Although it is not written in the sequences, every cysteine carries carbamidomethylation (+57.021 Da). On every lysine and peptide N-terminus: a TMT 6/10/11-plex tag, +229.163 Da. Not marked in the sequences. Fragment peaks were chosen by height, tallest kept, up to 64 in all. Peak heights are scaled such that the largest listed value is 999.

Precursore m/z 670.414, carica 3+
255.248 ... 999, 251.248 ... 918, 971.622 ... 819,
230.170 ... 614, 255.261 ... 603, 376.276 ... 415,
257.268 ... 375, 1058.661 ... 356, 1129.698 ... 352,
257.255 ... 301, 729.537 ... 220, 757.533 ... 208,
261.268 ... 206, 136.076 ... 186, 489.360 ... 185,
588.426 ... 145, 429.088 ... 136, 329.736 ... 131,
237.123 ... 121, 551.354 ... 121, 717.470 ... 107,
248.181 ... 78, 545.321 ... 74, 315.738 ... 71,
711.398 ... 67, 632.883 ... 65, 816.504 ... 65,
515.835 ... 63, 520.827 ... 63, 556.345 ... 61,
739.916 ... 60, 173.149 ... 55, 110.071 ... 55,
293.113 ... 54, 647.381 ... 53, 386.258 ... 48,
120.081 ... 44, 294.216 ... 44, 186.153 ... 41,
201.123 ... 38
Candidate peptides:
#1 KAVVDSAYEVIK (confidence 99%)
PTMs: only the fixed ones
Formula: C84[13C]12H160N17[15N]3O25
Intensity explained: 46%
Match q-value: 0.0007
Protein match: L-lactate dehydrogenase (A0A3Q2GQM8)
Residues: 233-244
Organism: Cyprinodon variegatus
Precursor neutral mass: 2008.220 Da
Specificity: one end was not made by the enzyme
Residues the ladder does not order: V4-D5
Fragment annotation:
  136.076 imm Y
  230.170 tag ion
  294.216 b1(2+)
  329.736 b2(2+)
  376.276 y1
  489.360 y2
  520.827 b6-18(2+)
  556.345 b7-18(2+)
  588.426 y3
  711.398 b9(2+)
  717.470 y4
  729.537 a3
  757.533 b3
  971.622 b5
  1058.661 b6
  1129.698 b7

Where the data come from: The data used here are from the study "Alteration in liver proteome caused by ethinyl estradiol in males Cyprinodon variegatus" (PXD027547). Derived from Cyprinodon variegatus. The sample: run type: fraction series; material: liver; sex: male; TMT mix: 5 ethinyl estradiol 100 ng/L pools and 5 solvent control (DMSO) pools; time: 7 days exposure. The proteins underwent trypsin digestion. The instrument in this experiment was LTQ Orbitrap Elite.